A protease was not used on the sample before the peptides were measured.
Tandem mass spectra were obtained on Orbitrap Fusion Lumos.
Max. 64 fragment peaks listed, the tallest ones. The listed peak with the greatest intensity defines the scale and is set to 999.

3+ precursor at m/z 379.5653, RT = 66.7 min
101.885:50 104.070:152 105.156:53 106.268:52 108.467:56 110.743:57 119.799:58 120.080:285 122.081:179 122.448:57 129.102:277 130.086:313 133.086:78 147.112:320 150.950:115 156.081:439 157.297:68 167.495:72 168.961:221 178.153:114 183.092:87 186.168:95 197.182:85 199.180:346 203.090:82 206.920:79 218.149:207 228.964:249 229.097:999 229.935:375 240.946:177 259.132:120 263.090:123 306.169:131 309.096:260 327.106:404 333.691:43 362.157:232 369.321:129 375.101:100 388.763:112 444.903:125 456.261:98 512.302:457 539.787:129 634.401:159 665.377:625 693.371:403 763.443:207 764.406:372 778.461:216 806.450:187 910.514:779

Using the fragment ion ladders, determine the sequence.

Precursor neutral mass is 1135.674 Da (m/z 379.5653, charge state 3+).

y series | from C-terminus | start H2O + H+ (19.018):
y1 147.112: +128.094 = K
y2 218.149: +71.037 = A
y? 634.401: +416.252 = a gap (residues unknown)
y? 763.443: +129.042 = E
y? 910.514: +147.071 = F
How far from the last y ion to MH+? 226.17 = possibly L/I + L/I

The steps fix [gap 226.17]FE[gap 416.252]AK, where a mass stands for residues that they leave open.

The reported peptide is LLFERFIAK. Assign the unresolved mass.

226.17 Da is LL, whose residues add up to 226.168.
416.252 Da is RFI, whose residues add up to 416.254.
Calculated mass 1135.675 Da; observed 1135.674 Da.

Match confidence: secure, 99%
Peak labels:
imm. F 120.080
y1-18 129.102
y1-17 130.086
y1 147.112
a2 199.180
y2 218.149
y8^2 512.302
y5 634.401
y6 763.443
a6 778.461
b6 806.450
y7 910.514